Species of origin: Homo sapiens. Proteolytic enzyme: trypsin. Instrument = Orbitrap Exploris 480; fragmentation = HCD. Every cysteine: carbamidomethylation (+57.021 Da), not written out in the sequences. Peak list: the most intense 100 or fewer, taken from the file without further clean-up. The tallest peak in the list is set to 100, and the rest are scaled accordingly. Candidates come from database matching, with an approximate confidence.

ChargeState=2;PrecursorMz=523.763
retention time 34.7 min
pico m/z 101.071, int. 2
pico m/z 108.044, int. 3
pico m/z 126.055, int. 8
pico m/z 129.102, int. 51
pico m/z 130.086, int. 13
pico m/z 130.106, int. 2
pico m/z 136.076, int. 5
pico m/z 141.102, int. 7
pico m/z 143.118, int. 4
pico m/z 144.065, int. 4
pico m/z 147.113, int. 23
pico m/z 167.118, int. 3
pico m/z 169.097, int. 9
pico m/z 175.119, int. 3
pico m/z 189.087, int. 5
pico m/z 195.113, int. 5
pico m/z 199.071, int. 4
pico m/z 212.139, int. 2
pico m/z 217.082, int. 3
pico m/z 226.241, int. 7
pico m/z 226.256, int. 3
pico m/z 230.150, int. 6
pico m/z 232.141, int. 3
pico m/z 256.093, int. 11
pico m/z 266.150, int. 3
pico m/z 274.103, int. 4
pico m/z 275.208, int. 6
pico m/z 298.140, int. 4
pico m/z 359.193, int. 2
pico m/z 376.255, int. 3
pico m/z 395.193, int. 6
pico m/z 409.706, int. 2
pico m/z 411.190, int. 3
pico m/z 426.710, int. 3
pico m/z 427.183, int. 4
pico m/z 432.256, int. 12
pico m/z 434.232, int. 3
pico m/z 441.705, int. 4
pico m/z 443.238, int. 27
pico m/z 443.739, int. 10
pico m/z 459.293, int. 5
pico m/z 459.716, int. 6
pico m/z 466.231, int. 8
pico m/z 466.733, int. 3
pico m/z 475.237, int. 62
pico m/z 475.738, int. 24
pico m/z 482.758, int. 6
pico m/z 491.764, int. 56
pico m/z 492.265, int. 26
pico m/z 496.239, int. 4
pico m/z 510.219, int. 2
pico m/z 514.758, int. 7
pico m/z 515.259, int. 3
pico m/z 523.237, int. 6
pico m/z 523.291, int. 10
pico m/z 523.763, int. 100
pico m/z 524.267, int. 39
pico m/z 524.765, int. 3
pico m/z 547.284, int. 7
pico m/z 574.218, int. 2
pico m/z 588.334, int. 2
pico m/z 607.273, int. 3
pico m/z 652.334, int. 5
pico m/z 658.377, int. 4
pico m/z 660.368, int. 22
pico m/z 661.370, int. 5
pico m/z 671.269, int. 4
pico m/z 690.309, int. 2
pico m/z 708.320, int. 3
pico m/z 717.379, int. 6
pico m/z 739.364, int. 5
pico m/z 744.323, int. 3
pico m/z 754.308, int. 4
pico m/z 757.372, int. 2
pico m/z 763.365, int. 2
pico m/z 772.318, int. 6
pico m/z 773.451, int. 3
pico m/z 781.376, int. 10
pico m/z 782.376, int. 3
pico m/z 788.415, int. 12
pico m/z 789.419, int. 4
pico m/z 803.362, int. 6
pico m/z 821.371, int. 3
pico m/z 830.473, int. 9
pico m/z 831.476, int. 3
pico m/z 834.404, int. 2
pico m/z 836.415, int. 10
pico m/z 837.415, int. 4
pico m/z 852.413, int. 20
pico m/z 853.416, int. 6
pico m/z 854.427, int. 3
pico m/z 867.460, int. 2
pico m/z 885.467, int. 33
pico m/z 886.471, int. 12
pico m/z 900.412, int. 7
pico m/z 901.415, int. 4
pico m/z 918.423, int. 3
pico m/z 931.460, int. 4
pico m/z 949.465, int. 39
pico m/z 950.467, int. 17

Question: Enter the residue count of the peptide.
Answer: Residue count: 9.

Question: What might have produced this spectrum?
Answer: PPAEEM(ox)TKK
Certainty: 99%

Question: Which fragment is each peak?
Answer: 523.763: parent²⁺; 475.237: y8²⁺; 491.764: parent-CH4SO²⁺; 129.102: y1-H2O; 949.465: y8; 524.267: parent²⁺ iso1; 885.467: y8-CH4SO; 443.238: y8-CH4SO²⁺; 492.265: parent-CH4SO²⁺ iso1; 475.738: y8²⁺ iso1; 147.113: y1; 852.413: y7; 950.467: y8 iso1; 130.086: y1-NH3; 788.415: y7-CH4SO; 886.471: y8-CH4SO iso1; 781.376: y6; 443.739: y8-CH4SO²⁺ iso1; 836.415: b8-CH4SO; 466.231: y8-H2O²⁺; 900.412: b8; 514.758: parent-H2O²⁺; 395.193: b4; 772.318: b7; 853.416: y7 iso1; 275.208: y2; 717.379: y6-CH4SO; 459.293: y4-CH4SO; 195.113: b2; 652.334: y5; 298.140: PAE internal; 427.183: PAEE internal; 837.415: b8-CH4SO iso1; 441.705: b8-H2O²⁺; 671.269: b6; 789.419: y7-CH4SO iso1; 931.460: y8-H2O; 901.415: b8 iso1; 754.308: b7-H2O; 854.427: y7 iso2; 266.150: b3; 607.273: b6-CH4SO; 426.710: y7²⁺; 524.765: parent²⁺ iso2; 376.255: y3; 167.118: a2; 708.320: b7-CH4SO; 466.733: y8-H2O²⁺ iso1; 515.259: parent-H2O²⁺ iso1; 782.376: y6 iso1; 744.323: a7; 588.334: y5-CH4SO; 834.404: y7-H2O; 763.365: y6-H2O; 574.218: PAEEM(ox) internal; 130.106: y1-H2O iso1

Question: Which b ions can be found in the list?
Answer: b2, b3, b4, b6, b7 and b8.

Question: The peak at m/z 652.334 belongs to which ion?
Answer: Ion: y5. m/z: 652.334. Corresponds to the last 5 residues (EMTKK), charge 1+.

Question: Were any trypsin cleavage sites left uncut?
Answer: 1 (after K8).

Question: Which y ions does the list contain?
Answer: y1, y2, y3, y5, y6, y7 and y8.